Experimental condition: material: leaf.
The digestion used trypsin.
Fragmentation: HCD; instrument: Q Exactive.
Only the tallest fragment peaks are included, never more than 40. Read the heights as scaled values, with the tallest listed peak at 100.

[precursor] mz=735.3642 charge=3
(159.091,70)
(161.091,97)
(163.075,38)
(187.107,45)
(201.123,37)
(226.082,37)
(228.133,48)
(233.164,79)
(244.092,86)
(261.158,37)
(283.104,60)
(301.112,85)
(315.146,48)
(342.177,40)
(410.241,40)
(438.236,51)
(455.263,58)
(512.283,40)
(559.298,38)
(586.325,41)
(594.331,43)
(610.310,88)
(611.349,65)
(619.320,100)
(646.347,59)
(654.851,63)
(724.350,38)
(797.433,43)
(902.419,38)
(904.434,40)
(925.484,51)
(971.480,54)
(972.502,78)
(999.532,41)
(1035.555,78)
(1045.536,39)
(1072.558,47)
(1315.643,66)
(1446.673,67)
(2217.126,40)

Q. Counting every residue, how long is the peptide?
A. Number of residues: 21.

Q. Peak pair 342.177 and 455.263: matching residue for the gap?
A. The step is 113.086; leucine or isoleucine (L/I) has residue mass 113.084 and matches it.

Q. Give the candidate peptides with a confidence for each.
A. VGQGLGVWQFDQMLLNEGAAA
Estimated confidence: 99%
Other candidates: none close

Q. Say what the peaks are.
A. [(159.091, "Imm-W"), (161.091, "y2"), (228.133, "internal GLG"), (283.104, "internal NEG-H2O"), (301.112, "internal NEG"), (342.177, "b4"), (438.236, "b5-NH3"), (455.263, "b5"), (512.283, "b6"), (594.331, "b7-NH3"), (611.349, "b7"), (797.433, "b8"), (925.484, "b9"), (1072.558, "b10"), (1315.643, "b12"), (1446.673, "b13")]

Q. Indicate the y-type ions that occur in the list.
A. y2.

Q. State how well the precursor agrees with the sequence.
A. The error is -1.1 ppm, given a calculated m/z of 735.3650.

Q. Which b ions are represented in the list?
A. b4, b5, b6, b7, b8, b9, b10, b12 and b13.

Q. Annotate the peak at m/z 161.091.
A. The signal at m/z 161.091 corresponds to y2, namely the last 2 residues (AA), charge 1+.